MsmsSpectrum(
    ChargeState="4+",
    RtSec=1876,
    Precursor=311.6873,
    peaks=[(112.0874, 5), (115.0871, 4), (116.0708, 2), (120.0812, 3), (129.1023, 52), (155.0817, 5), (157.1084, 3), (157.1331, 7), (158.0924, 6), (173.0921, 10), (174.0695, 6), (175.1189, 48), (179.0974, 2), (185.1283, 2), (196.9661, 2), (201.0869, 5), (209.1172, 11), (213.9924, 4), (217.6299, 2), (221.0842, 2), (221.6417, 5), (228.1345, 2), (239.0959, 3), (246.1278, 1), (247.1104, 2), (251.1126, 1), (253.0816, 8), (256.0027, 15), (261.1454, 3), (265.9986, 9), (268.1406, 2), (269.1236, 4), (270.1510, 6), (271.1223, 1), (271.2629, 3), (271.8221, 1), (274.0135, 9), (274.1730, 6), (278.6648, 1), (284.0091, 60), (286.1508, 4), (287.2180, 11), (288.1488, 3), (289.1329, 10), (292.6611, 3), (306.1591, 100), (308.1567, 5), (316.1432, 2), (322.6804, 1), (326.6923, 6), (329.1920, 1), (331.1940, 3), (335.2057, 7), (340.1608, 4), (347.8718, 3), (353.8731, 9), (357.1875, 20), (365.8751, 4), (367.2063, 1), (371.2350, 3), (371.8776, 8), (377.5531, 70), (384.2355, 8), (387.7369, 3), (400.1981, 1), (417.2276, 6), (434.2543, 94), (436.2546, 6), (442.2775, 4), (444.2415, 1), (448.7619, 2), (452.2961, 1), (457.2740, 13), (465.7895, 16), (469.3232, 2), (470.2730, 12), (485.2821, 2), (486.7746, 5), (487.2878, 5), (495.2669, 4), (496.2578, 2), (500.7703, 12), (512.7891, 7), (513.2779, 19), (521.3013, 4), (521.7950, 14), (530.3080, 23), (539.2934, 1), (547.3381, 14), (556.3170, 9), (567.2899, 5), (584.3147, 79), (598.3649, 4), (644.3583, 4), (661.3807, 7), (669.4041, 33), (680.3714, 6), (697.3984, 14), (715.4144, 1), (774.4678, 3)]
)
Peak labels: 175.1189: y1, 306.1591: y2, 434.2543: y3, 217.6299: y3^2, 547.3381: y4, 274.1730: y4^2, 661.3807: y5, 331.1940: y5^2, 774.4678: y6, 387.7369: y6^2, 465.7895: y7^2, 530.3080: y8^2, 353.8731: y8^3, 377.5531: y9^3, 185.1283: b2, 470.2730: b4, 697.3984: b6, 157.1084: y1-18, 158.0924: y1-17, 288.1488: y2-18, 289.1329: y2-17, 417.2276: y3-17, 209.1172: y3-17^2, 644.3583: y5-17, 322.6804: y5-17^2, 457.2740: y7-17^2, 521.3013: y8-18^2, 521.7950: y8-17^2, 680.3714: b6-17, 157.1331: a2, 442.2775: a4, 669.4041: a6, 173.0921: int. AE-28, 201.0869: int. AE, 228.1345: int. LN, 268.1406: int. ER-18, 286.1508: int. ER, 357.1875: int. AER, 384.2355: int. RLN, 513.2779: int. ERLN, 112.0874: imm. R-17
Peptide call: LAERLNIKMR
Reliability: high
Modified residues: none; Theoretical neutral mass: 1242.7231 Da; Intensity explained: 60%; Source protein: DNA-directed RNA polymerase II subunit GRINL1A (POLR2M, P0CAP2); Protein positions: 332-341; Organism: Homo sapiens; Precursor neutral mass: 1242.720 Da; Residues the ladder does not order: none

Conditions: Derived from Homo sapiens. Protease for the digest: trypsin. Frag. method: HCD.